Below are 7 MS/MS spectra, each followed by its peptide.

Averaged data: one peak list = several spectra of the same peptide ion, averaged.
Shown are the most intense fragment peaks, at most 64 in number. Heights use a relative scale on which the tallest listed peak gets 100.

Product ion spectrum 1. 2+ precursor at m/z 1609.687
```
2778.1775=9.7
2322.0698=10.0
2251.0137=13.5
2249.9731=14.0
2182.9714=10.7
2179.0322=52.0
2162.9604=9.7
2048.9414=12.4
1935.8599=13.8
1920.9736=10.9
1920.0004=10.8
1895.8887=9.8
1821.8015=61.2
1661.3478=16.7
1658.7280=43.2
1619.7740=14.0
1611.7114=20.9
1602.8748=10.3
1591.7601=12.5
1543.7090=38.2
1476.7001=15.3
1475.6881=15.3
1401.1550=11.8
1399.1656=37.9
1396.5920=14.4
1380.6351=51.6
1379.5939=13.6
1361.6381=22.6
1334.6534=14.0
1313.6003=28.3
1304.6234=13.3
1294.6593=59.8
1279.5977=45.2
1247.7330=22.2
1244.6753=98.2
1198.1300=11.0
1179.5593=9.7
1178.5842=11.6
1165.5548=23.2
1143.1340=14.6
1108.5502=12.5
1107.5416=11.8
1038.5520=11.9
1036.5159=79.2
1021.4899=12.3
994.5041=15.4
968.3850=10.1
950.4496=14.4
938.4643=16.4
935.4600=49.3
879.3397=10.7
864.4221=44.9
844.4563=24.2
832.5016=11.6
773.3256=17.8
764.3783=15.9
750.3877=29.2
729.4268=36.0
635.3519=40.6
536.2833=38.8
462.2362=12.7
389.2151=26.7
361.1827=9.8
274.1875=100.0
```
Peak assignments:
| m/z | ion |
|---|---|
| 274.1875 | y2 |
| 389.2151 | y3 |
| 536.2833 | y4 |
| 635.3519 | y5 |
| 750.3877 | y6 |
| 864.4221 | y7 |
| 879.3397 | b10-H2O |
| 935.4600 | y8 |
| 968.3850 | b11 |
| 1036.5159 | y9 |
| 1165.5548 | y10 |
| 1279.5977 | y11 |
| 1379.5939 | b15-H2O |
| 1380.6351 | y12 |
| 1543.7090 | y13 |
| 1658.7280 | y14 |
| 1821.8015 | y15 |
| 2048.9414 | y17 |
| 2251.0137 | y19 |
Rank 1: SSEAGGSSSFASN[+0.9840]NIYDYTNETANDVFDVR (90%) / SSEAGGSSSFASNN[+0.9840]IYDYTNETANDVFDVR (10%)

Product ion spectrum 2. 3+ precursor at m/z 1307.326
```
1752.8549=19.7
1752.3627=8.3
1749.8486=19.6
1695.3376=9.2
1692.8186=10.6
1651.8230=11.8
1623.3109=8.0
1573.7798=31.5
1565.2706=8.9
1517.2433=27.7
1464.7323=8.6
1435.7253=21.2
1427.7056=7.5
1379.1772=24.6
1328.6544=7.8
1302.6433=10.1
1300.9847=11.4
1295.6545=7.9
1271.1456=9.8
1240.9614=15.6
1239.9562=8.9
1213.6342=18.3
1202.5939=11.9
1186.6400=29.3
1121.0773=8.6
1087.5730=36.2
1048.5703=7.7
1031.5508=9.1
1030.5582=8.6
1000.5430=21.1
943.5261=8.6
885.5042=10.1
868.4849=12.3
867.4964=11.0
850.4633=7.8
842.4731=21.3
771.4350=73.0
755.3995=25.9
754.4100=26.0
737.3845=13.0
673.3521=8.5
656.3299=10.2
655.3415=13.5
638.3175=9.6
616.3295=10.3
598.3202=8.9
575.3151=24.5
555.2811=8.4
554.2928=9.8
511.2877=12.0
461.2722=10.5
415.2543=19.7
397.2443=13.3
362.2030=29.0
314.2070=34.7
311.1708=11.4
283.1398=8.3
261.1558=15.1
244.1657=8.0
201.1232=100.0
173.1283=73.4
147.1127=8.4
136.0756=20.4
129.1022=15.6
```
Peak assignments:
| m/z | ion |
|---|---|
| 129.1022 | y1-H2O |
| 136.0756 | Imm-Y |
| 147.1127 | y1 |
| 173.1283 | a2 |
| 201.1232 | b2 |
| 261.1558 | y2 |
| 311.1708 | PVN internal |
| 314.2070 | b3 |
| 362.2030 | y3 |
| 397.2443 | b4-H2O |
| 415.2543 | b4 |
| 461.2722 | y4 |
| 511.2877 | PVNVT internal |
| 575.3151 | y5 |
| 656.3299 | b7-H2O |
| 754.4100 | y7-NH3 |
| 755.3995 | b8-H2O |
| 771.4350 | y7 |
| 842.4731 | y8 |
| 868.4849 | b9-H2O |
| 943.5261 | y9 |
| 1000.5430 | y10 |
| 1087.5730 | y11 |
| 1186.6400 | y12 |
| 1427.7056 | y27-NH3 2+ |
| 1464.7323 | y14 |
| 1565.2706 | y29-H2O 2+ |
| 1692.8186 | y16 |
| 1749.8486 | y17 |
Rank 1: TVLTN[+0.9840]SGVLYITDDGKHIIQ[+0.9840]GPMYDVSGTAPVNVTNK (90%)

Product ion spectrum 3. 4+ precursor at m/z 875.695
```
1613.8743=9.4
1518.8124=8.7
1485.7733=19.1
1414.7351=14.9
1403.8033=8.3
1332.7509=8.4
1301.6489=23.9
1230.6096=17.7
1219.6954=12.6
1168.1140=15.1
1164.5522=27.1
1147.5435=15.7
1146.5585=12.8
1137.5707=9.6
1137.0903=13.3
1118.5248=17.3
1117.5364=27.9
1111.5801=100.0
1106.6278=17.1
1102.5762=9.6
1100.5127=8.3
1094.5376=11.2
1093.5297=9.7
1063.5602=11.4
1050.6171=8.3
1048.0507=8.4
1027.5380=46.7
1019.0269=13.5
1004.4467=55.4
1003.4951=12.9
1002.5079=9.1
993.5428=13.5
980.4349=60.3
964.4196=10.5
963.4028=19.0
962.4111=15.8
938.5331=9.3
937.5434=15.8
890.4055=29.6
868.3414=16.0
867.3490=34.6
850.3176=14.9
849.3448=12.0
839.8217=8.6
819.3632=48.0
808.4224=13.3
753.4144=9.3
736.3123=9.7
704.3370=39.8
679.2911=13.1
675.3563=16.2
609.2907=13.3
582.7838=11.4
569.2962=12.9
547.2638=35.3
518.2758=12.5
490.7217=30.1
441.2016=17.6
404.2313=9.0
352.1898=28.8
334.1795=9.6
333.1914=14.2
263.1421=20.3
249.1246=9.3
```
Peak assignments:
| m/z | ion |
|---|---|
| 249.1246 | b2 |
| 333.1914 | y2 |
| 404.2313 | y3 |
| 441.2016 | PEVD internal |
| 518.2758 | y4 |
| 569.2962 | PEVDK internal |
| 609.2907 | PAPEVD internal |
| 704.3370 | y6 |
| 819.3632 | y7 |
| 850.3176 | b8-H2O |
| 868.3414 | b8 |
| 890.4055 | y8 |
| 963.4028 | b9-H2O |
| 964.4196 | b9-H2O isotope |
| 1004.4467 | y9 |
| 1019.0269 | y19-NH3 2+ |
| 1027.5380 | y19 2+ |
| 1100.5127 | y10-NH3 |
| 1102.5762 | y21-H2O 2+ |
| 1111.5801 | y21 2+ |
| 1117.5364 | y10 |
| 1118.5248 | y10 isotope |
| 1147.5435 | b11-H2O |
| 1168.1140 | y22 2+ |
| 1230.6096 | y11 |
| 1301.6489 | y12 |
| 1414.7351 | y13 |
| 1485.7733 | y14 |
| 1613.8743 | y15 |
Rank 1: TFN[+0.9840]C[+57.0215]GVGMIIALPAPEVDKALALLNAN[+0.9840]GENAWK (95%)

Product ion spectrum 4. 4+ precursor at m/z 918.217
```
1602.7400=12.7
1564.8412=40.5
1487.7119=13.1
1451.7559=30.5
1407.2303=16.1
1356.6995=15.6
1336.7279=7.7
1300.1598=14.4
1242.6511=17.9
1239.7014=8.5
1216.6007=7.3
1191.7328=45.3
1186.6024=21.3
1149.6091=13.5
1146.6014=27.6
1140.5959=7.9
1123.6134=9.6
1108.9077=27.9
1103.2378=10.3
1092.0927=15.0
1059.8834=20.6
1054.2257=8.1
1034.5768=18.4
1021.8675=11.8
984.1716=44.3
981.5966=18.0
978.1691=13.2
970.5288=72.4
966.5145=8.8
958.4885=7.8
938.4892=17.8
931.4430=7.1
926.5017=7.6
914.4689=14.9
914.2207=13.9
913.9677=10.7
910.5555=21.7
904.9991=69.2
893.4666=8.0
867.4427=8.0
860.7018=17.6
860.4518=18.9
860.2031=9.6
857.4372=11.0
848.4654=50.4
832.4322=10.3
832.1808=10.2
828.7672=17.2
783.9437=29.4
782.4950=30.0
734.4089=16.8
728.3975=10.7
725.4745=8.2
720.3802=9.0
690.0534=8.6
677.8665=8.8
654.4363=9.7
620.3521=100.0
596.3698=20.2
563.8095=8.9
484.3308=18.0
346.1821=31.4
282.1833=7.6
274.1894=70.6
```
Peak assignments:
| m/z | ion |
|---|---|
| 274.1894 | y2 |
| 346.1821 | b3 |
| 563.8095 | y9 2+ |
| 620.3521 | y10 2+ |
| 677.8665 | y11 2+ |
| 690.0534 | y17 3+ |
| 720.3802 | b6 |
| 728.3975 | y18 3+ |
| 734.4089 | y12 2+ |
| 783.9437 | y13 2+ |
| 828.7672 | y20 3+ |
| 848.4654 | y14 2+ |
| 857.4372 | b7 |
| 860.2031 | y28 4+ |
| 860.4518 | y28 4+ isotope |
| 860.7018 | y28 4+ 2nd isotope |
| 913.9677 | prec-NH3 4+ |
| 914.2207 | prec-NH3 4+ isotope |
| 914.4689 | prec-NH3 4+ 2nd isotope |
| 931.4430 | b15 2+ |
| 938.4892 | y23 3+ |
| 958.4885 | b8 |
| 970.5288 | y16 2+ |
| 984.1716 | y24 3+ |
| 1021.8675 | y25 3+ |
| 1034.5768 | y17 2+ |
| 1059.8834 | y26 3+ |
| 1092.0927 | y18 2+ |
| 1108.9077 | y27 3+ |
| 1140.5959 | y19-H2O 2+ |
| 1146.6014 | y28 3+ |
| 1149.6091 | y19 2+ |
| 1186.6024 | b10 |
| 1239.7014 | y10 |
| 1242.6511 | y20 2+ |
| 1300.1598 | y21 2+ |
| 1356.6995 | y22 2+ |
| 1407.2303 | y23 2+ |
| 1487.7119 | b12 |
| 1602.7400 | b13 |
Rank 1: TMLFNIHTLDWDDKMLEVLDIPREMLPEVR (99%)

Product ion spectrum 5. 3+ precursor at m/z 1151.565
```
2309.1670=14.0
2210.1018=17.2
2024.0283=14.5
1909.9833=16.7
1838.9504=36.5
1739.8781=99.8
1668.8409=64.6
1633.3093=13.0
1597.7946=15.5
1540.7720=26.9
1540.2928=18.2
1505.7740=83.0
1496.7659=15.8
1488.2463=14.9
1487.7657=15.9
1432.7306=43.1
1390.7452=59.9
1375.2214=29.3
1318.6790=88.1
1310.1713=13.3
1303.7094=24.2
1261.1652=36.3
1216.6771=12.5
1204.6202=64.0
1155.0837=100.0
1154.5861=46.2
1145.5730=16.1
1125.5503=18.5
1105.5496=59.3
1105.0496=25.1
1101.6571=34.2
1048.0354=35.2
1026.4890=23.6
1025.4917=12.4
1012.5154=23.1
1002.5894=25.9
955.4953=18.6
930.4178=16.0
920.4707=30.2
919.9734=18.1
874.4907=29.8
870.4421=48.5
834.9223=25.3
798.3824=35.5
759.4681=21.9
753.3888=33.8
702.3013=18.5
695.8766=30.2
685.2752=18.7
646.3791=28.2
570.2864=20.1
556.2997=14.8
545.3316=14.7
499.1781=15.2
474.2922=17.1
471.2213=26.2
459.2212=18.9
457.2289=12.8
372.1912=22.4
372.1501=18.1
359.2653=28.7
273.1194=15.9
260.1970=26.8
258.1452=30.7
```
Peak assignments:
| m/z | ion |
|---|---|
| 258.1452 | b3 |
| 260.1970 | y2 |
| 359.2653 | y3 |
| 372.1501 | DANA internal |
| 457.2289 | DIDL internal |
| 474.2922 | y4 |
| 545.3316 | y5 |
| 646.3791 | y6 |
| 695.8766 | y13 2+ |
| 753.3888 | y14 2+ |
| 759.4681 | y7 |
| 834.9223 | y15 2+ |
| 870.4421 | y16 2+ |
| 874.4907 | y8 |
| 919.9734 | y17 2+ |
| 920.4707 | y17 2+ isotope |
| 955.4953 | y18 2+ |
| 1002.5894 | y9 |
| 1012.5154 | y19 2+ |
| 1048.0354 | y20 2+ |
| 1101.6571 | y10 |
| 1105.5496 | y21 2+ |
| 1145.5730 | prec-H2O 3+ |
| 1155.0837 | y22 2+ |
| 1204.6202 | y23 2+ |
| 1216.6771 | y11 |
| 1261.1652 | y24 2+ |
| 1303.7094 | y12 |
| 1310.1713 | y25-NH3 2+ |
| 1318.6790 | y25 2+ |
| 1375.2214 | y26 2+ |
| 1390.7452 | y13 |
| 1432.7306 | y27 2+ |
| 1487.7657 | y14-H2O |
| 1488.2463 | y28-H2O 2+ |
| 1505.7740 | y14 |
| 1540.7720 | y29 2+ |
| 1668.8409 | y15 |
| 1739.8781 | y16 |
| 1838.9504 | y17 |
| 1909.9833 | y18 |
| 2024.0283 | y19 |
| 2210.1018 | y21 |
| 2309.1670 | y22 |
Rank 1: SVAN[+0.9840]SQ[+0.9840]DIDLVVDANAVAYN[+0.9840]SSDVKDITADVLK (99%)

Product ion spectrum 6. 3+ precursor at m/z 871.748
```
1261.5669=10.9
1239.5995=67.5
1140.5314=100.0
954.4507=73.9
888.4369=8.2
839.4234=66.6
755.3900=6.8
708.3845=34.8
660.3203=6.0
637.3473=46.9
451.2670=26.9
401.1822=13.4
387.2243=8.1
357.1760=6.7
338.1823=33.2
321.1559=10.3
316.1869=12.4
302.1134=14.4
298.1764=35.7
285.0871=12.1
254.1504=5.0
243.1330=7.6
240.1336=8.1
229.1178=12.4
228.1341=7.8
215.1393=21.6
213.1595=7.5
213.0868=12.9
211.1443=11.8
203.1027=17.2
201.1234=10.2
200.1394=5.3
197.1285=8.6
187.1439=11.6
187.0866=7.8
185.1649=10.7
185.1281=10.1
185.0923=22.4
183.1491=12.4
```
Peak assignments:
| m/z | ion |
|---|---|
| 185.0923 | b2-H2O |
| 185.1281 | LA internal |
| 185.1649 | IV-CO internal |
| 187.1439 | TL-CO internal |
| 197.1285 | TL-H2O internal |
| 201.1234 | LD-CO internal |
| 203.1027 | b2 |
| 213.1595 | IV internal |
| 215.1393 | TL internal |
| 229.1178 | LD internal |
| 298.1764 | b3-H2O |
| 302.1134 | WD internal |
| 316.1869 | b3 |
| 321.1559 | y2-NH3 |
| 338.1823 | y2 |
| 357.1760 | LAGD internal |
| 387.2243 | b4 |
| 401.1822 | VWD internal |
| 451.2670 | y3 |
| 637.3473 | y4 |
| 660.3203 | b7 |
| 708.3845 | y5 |
| 755.3900 | b8-H2O |
| 839.4234 | y6 |
| 888.4369 | b9 |
| 954.4507 | y7 |
| 1140.5314 | y8 |
| 1239.5995 | y9 |
| 1261.5669 | b13 |
Rank 1: TTLAGDTLDNSN[+0.9840]GIVWDMAWLYR (85%) / TTLAGDTLDN[+0.9840]SNGIVWDMAWLYR (15%)

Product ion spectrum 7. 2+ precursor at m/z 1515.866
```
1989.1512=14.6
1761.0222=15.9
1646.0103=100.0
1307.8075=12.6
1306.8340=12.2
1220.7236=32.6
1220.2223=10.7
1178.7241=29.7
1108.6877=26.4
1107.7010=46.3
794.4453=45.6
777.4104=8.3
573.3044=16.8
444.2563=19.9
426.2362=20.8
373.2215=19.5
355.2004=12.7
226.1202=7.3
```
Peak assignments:
| m/z | ion |
|---|---|
| 226.1202 | b3-H2O |
| 373.2215 | y3 |
| 444.2563 | y4 |
| 573.3044 | b6-H2O |
| 1107.7010 | y10 |
| 1108.6877 | y10 isotope |
| 1178.7241 | y11 |
| 1220.7236 | y22 2+ |
| 1306.8340 | y12 |
| 1646.0103 | y15 |
| 1761.0222 | y16 |
| 1989.1512 | y18 |
Rank 1: TAAFSLPLLQN[+0.9840]LDPELKAPQILVLAPTR (90%)

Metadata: Organism: Escherichia coli. For these spectra the fragmentation method was HCD.